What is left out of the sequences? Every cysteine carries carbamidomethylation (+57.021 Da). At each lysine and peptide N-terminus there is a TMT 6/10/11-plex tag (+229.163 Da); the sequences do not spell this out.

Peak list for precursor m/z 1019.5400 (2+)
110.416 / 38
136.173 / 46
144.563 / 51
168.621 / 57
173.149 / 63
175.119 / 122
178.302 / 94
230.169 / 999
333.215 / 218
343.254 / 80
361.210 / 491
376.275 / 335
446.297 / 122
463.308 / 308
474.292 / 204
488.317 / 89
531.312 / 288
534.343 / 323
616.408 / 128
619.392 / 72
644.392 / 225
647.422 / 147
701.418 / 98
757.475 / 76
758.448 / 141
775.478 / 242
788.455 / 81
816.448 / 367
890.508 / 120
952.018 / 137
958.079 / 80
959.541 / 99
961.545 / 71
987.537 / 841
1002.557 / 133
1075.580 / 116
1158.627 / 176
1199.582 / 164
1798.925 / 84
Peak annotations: y1 +K 376.275; y2 +S 463.308; y3 +A 534.343; y4 +L 647.422; y5 +Q 775.478; y6 +D 890.508; y7 +A 961.545; y8 +N 1075.580; b1 +M 361.210; b2 +L 474.292; b3 +G 531.312; b4 +L 644.392; b5 +G 701.418; b6 +D 816.448; y5-H2O 757.475; y5-NH3 758.448; y9-CH4SO 1158.627; b10-CH4SO 1199.582; a1 333.215; a2 446.297; a6 788.455; parent-CH4SO++ 987.537; whole tag 230.169
Best hit: MLGLGDM(+15.99)NADQLASK (99%)
Monoisotopic mass: 2037.0640 Da
Precursor mass error: +0.7 ppm
Matched intensity: 82%
Cleavages seen: 14 of 14
Measured neutral mass: 2037.065 Da
Termini: one end was not made by the enzyme
Order not shown by the fragments: none

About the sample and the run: Species listed for the study: Homo sapiens and Mus musculus. Recorded for this sample: method: TMT isobaric labelling, high pH reversed-phase fractionation, nanoLC-MS/MS DDA; fraction: fraction 3. Protease: trypsin. Dissociation method: HCD.